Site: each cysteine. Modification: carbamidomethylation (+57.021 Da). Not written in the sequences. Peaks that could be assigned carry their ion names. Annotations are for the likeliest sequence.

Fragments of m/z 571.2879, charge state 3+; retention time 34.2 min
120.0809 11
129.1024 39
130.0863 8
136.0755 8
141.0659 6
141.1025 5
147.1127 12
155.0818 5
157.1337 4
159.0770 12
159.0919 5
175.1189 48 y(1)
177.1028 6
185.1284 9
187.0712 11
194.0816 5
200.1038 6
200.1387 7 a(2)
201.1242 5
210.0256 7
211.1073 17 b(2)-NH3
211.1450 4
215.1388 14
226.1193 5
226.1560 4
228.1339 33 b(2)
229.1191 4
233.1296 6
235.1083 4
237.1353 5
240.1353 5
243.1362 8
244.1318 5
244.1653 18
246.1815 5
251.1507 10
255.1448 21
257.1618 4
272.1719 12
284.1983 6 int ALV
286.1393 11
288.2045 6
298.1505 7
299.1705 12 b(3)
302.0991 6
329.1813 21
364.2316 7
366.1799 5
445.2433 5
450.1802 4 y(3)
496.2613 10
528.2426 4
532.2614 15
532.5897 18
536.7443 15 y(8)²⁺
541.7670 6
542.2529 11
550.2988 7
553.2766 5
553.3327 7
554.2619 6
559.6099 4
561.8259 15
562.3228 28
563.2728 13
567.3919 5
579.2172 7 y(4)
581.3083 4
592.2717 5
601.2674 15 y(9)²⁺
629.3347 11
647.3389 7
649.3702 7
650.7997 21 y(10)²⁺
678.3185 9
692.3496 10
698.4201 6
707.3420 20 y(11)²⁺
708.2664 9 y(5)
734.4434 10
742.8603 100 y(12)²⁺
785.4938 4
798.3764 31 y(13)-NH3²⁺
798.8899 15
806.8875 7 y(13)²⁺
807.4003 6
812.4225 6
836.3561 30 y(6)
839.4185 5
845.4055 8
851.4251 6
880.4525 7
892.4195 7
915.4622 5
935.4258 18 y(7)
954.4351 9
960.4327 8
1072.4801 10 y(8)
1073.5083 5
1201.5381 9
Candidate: VQALVEHVKEECDR [90%]
Modifications: only the fixed ones; Molecular formula: C71H118N22O25S; Theoretical neutral mass: 1710.8359 Da; Intensity explained: 37%; Bond coverage: 12 of 13; Protein match: Prosaposin (PSAP, P07602); Protein's organism: Homo sapiens; Measured neutral mass: 1710.842 Da

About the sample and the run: Sample source (organism): Homo sapiens. Experimental condition: material: lung tissue; clinical group: lung adenocarcinoma tumor; method: nanoLC-MS/MS, Q Exactive Plus, data-dependent, label-free. Fragmentation type: HCD.